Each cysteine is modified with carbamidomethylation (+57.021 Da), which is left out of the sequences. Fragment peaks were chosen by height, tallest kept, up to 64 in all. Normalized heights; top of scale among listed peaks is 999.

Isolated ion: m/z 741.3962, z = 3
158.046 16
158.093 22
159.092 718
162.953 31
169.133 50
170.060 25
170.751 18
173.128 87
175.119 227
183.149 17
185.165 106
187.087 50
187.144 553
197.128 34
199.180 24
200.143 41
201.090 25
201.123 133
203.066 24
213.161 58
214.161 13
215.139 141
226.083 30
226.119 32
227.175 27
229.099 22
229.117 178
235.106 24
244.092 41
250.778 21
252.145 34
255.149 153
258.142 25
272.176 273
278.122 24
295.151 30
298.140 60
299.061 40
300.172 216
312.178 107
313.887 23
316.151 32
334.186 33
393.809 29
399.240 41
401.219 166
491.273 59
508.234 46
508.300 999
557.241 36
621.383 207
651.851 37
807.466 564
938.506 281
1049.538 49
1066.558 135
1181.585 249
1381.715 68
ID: TLWLVLDSIDQMWLPVHR (75%); or TLWIVLDSIDQMWLPVHR (25%)
Leucine and isoleucine cannot be told apart here.
Peak identities for the first candidate: y1-NH3+ 158.09, Imm-W 159.09, int. SI-CO 173.13, y1+ 175.12, int. LV-CO 185.17, a2+ 187.14, b2-H2O+ 197.13, int. SI 201.12, int. DS 203.07, int. LV 213.16, b2+ 215.14, int. LD 229.12, int. DQ 244.09, int. LW-CO 272.18, y2-NH3+ 295.15, int. LDS-H2O 298.14, int. LW 300.17, y2+ 312.18, int. LDS 316.15, int. PVH 334.19, int. WLV 399.24, b3+ 401.22, y4-NH3+ 491.27, y4+ 508.30, y5+ 621.38, y6+ 807.47, y7+ 938.51, y8-NH3+ 1049.54, y8+ 1066.56, y9+ 1181.59, y11+ 1381.72

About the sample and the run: Tissue lysis, acetone precipitation, reduction and alkylation, trypsin digestion, ZipTip C18 cleanup; nano-LC on a 50 cm PepMap C18 column with a Q Exactive, data-dependent top-10 HCD, label-free quantification. Recorded for this sample: organism: Carassius carassius. Protein cleavage by trypsin. Measurements were performed with Q Exactive as the instrument.